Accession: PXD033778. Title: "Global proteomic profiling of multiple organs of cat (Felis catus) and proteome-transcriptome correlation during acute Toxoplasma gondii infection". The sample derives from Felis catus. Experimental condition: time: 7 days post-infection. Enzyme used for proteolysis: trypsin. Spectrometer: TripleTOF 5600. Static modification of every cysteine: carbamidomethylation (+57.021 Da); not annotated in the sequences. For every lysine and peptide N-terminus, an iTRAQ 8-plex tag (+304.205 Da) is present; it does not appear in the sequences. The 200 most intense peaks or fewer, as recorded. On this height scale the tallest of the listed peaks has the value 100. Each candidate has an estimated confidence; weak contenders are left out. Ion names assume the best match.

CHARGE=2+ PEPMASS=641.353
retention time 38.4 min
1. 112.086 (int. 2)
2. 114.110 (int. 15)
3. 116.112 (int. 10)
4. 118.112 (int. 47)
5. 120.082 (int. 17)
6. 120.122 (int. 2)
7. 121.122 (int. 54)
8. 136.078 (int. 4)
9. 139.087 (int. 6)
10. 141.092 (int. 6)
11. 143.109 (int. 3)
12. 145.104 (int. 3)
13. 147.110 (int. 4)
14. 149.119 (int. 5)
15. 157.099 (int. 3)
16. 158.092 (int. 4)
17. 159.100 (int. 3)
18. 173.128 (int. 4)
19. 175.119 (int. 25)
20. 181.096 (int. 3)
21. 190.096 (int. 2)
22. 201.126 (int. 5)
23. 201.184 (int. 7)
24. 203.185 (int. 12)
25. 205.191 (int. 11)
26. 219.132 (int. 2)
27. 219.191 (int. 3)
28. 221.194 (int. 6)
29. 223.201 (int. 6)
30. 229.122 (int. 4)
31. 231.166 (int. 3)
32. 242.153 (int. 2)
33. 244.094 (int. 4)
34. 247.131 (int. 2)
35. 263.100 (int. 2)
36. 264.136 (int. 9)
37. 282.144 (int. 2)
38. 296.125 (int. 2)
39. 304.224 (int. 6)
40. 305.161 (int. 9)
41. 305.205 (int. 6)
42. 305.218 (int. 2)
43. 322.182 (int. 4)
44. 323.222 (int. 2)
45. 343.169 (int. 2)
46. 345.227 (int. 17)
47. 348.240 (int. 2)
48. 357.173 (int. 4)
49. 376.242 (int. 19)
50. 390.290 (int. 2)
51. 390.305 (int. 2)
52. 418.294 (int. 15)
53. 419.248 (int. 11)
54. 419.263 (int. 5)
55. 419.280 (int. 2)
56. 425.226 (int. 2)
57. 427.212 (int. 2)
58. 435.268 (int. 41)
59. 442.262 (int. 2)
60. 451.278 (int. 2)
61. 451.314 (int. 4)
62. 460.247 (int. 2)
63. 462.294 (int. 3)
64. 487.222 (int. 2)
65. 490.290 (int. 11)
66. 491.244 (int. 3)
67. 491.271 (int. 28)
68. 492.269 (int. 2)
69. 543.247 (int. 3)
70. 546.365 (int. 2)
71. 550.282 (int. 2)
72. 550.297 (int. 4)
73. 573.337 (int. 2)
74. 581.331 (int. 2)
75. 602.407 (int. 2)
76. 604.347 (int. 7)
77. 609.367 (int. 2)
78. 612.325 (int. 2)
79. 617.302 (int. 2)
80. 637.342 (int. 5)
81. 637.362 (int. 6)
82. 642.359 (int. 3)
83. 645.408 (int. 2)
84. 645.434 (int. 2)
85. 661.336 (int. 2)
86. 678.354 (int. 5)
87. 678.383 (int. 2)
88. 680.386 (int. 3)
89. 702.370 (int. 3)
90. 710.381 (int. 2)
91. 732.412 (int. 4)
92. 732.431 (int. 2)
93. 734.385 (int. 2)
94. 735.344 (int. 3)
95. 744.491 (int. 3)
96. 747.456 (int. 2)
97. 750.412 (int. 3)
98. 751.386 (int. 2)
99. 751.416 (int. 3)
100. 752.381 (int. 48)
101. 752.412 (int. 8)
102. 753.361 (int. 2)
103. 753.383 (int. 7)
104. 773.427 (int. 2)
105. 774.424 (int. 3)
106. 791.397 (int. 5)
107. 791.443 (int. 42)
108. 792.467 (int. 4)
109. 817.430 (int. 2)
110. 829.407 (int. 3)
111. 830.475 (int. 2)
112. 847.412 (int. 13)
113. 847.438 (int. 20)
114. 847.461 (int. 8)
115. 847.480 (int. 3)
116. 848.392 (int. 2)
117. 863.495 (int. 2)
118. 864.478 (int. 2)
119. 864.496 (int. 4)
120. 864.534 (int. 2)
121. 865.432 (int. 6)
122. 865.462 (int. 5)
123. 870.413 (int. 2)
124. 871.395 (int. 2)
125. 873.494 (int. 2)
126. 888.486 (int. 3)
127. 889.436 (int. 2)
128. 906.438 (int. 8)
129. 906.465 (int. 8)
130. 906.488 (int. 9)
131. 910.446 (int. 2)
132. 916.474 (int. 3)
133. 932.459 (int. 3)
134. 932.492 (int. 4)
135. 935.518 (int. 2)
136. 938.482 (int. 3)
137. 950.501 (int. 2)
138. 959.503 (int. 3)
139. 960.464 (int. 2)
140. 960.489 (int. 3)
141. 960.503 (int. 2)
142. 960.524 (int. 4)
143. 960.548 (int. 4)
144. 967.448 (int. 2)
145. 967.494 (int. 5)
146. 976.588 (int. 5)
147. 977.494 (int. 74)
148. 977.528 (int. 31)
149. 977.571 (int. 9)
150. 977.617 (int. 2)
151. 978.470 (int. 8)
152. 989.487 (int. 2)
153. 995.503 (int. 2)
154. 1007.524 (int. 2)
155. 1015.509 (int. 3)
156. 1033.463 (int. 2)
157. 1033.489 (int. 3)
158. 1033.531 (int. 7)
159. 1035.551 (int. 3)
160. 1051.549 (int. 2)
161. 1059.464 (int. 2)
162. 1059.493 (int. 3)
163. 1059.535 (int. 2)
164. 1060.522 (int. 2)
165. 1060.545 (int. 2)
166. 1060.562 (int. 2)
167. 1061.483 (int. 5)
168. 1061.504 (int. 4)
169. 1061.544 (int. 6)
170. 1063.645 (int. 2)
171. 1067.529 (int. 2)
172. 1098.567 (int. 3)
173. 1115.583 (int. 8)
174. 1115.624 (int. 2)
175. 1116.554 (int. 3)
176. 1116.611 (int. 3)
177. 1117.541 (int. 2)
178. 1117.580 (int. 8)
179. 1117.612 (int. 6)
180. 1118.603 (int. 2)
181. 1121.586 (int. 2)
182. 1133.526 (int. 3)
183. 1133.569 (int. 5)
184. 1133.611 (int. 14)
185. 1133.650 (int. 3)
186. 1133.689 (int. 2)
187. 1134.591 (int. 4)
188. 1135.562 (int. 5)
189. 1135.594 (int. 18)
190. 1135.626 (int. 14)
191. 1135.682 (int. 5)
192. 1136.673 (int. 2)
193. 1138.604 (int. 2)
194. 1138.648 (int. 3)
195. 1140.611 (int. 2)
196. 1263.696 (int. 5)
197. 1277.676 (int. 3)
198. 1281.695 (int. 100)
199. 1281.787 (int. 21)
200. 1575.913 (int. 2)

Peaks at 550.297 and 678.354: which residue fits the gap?
Peak-to-peak difference 128.057; matches glutamine (Q), residue mass 128.059.

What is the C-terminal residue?
Arginine, written R.

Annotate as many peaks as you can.
112.086 -> immonium R-NH3, 114.110 -> reporter ion, 116.112 -> reporter ion, 118.112 -> reporter ion, 120.122 -> reporter ion, 121.122 -> reporter ion, 158.092 -> y1-NH3+, 175.119 -> y1+, 305.161 -> y2-NH3+, 322.182 -> y2+, 357.173 -> internal-DLQ, 376.242 -> b1+, 435.268 -> y3+, 491.271 -> b2+, 550.297 -> y4+, 604.347 -> b3+, 661.336 -> y5-NH3+, 678.354 -> y5+, 732.412 -> b4+, 773.427 -> y6-H2O+, 774.424 -> y6-NH3+, 791.443 -> y6+, 847.438 -> b5+, 889.436 -> y7-NH3+, 906.465 -> y7+, 960.524 -> b6+, 1281.695 -> prec+

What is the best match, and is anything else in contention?
ADLQDLFR - high, 99%